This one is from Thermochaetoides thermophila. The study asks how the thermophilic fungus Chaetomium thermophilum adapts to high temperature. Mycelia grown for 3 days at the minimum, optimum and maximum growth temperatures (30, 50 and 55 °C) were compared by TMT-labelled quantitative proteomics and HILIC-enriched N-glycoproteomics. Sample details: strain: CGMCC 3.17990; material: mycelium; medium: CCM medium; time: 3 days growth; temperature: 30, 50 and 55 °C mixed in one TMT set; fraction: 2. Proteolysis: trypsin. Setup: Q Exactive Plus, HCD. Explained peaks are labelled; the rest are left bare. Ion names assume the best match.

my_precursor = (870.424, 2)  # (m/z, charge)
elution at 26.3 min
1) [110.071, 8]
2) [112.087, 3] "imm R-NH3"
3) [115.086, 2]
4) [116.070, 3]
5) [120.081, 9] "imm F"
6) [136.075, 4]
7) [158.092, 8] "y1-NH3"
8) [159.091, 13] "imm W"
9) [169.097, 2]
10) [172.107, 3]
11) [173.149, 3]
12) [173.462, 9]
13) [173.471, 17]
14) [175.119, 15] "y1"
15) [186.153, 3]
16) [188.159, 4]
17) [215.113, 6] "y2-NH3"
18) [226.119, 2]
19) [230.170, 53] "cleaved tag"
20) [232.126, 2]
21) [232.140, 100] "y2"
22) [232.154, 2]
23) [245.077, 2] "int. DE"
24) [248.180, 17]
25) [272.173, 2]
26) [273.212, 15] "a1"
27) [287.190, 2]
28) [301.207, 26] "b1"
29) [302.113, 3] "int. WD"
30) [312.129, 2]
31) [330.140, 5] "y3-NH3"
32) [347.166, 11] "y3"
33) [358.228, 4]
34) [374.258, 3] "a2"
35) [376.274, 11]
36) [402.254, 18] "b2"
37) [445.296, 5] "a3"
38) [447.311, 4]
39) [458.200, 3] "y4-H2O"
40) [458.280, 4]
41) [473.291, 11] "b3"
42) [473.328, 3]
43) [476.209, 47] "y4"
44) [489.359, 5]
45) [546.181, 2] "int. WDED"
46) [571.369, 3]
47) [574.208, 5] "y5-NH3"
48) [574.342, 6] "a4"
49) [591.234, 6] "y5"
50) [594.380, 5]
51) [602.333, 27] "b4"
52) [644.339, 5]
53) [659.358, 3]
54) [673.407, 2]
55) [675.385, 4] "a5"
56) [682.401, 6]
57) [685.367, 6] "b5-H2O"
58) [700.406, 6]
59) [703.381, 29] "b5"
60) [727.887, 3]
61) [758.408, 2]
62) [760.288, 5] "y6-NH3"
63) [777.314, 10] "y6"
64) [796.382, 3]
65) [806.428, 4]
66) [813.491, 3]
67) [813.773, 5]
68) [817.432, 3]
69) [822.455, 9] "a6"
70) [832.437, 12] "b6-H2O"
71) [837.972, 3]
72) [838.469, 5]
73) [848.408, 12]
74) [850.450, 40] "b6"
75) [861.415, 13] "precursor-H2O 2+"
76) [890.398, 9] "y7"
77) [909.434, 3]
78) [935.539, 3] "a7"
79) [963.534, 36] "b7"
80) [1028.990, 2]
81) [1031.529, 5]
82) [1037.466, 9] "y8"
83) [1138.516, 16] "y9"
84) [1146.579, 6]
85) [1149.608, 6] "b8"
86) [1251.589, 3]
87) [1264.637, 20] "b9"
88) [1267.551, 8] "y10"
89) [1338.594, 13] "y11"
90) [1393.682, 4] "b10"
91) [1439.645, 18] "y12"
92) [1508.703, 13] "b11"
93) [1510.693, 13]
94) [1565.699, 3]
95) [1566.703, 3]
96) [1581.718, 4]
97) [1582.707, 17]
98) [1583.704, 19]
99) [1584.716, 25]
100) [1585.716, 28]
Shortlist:
1) (tmt)-ATAETFIWDEDGR: 0.99
Molecular formula: C74[13C]4H115N18[15N]O26
Matched intensity: 68%
Bond coverage: 12 of 12
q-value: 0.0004
From protein: Phenylacetyl-CoA ligase-like protein (CTHT_0008210, G0RZZ9)
Taxon: Chaetomium thermophilum
Measured neutral mass: 1738.833 Da